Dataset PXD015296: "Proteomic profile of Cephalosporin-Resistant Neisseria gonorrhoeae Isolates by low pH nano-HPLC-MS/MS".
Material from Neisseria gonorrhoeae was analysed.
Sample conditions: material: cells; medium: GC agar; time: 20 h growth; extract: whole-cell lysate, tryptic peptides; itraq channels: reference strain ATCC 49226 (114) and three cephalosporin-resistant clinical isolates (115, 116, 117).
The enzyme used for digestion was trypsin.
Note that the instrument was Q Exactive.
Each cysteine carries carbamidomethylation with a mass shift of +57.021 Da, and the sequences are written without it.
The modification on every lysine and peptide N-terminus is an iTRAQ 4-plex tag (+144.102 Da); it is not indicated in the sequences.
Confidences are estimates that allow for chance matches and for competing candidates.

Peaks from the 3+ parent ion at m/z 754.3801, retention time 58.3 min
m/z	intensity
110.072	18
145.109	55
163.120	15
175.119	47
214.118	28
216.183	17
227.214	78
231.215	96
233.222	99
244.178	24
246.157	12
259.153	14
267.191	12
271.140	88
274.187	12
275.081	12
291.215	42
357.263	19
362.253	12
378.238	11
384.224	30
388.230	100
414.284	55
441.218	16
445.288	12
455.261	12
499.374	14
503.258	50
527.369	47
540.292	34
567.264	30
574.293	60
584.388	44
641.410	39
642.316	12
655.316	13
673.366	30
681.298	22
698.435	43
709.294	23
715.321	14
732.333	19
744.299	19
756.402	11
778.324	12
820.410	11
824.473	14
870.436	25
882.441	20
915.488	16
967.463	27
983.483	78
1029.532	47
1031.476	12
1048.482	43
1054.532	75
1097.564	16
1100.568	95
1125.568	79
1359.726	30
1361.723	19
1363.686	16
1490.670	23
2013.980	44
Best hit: VIGLGGGGCNAINNM[Oxidation]VAN[Deamidated]NVR, 95%
Elemental formula: C89[13C]3H157N30[15N]O31S2 | Theoretical neutral mass: 2260.1174 Da | Mass error: +0.5 ppm | Matched intensity: 42% | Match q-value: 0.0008 | Residues the ladder does not order: G8-C9
Ions assigned: 175.12 -> y(1); 274.19 -> y(2); 388.23 -> y(3); 503.26 -> y(4); 574.29 -> y(5); 673.37 -> y(6); 820.41 -> y(7); 1048.48 -> y(9); 244.18 -> b(1); 357.26 -> b(2); 414.28 -> b(3); 527.37 -> b(4); 584.39 -> b(5); 641.41 -> b(6); 698.44 -> b(7); 915.49 -> b(9); 1029.53 -> b(10); 1100.57 -> b(11); 756.40 -> y(7)-CH4SO; 1097.56 -> y(10)-CH4SO; 216.18 -> a(1); 499.37 -> a(4); 275.08 -> internal GGC; 145.11 -> whole tag